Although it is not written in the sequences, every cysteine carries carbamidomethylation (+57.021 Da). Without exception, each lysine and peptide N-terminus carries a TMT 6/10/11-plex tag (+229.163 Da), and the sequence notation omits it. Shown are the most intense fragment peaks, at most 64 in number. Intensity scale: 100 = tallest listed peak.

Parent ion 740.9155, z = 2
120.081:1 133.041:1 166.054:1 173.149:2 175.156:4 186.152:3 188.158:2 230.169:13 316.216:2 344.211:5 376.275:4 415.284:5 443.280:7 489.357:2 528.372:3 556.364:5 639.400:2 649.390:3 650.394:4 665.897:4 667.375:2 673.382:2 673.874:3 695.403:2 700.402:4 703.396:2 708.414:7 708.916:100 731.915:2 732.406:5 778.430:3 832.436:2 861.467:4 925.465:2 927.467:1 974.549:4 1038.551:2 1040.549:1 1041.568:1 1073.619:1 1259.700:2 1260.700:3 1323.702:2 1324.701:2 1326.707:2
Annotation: 133.041 -> imm C(cam) | 230.169 -> intact tag | 316.216 -> a1 | 344.211 -> b1 | 376.275 -> y1 | 415.284 -> a2 | 443.280 -> b2 | 489.357 -> y2 | 528.372 -> a3 | 556.364 -> b3 | 639.400 -> b4-CH4SO | 649.390 -> y3 | 703.396 -> b4 | 708.916 -> precursor-CH4SO++ | 731.915 -> precursor-H2O++ | 732.406 -> precursor-NH3++ | 778.430 -> y4 | 832.436 -> b5 | 861.467 -> y5-CH4SO | 925.465 -> y5 | 974.549 -> y6-CH4SO | 1038.551 -> y6 | 1073.619 -> y7-CH4SO
Matches:
* NVLM[+15.9949]ECLK (prob. 0.99)
PTMs: oxidation on M4
Chemical formula: C58[13C]8H115N13[15N]2O18S2
Calculated monoisotopic mass: 1479.8195 Da
Neutral mass: 1479.816 Da

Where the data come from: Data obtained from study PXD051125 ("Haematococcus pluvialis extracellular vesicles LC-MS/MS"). EVs isolated from culture medium; proteins extracted with an exosome protein kit, reduced with DTT, alkylated with iodoacetamide, trypsin digested, C18 desalted, TMT labelled, HPLC fractionated, LC-MS/MS, MaxQuant. The sample: organism: Haematococcus pluvialis; material: extracellular vesicles from culture medium; treatment: high light (350 µmol/m2/s) and sodium acetate (45 mM) stress; extract: exosome protein extraction kit, tryptic peptides; method: TMT labelling, HPLC fractionation, LC-MS/MS. Protease: trypsin.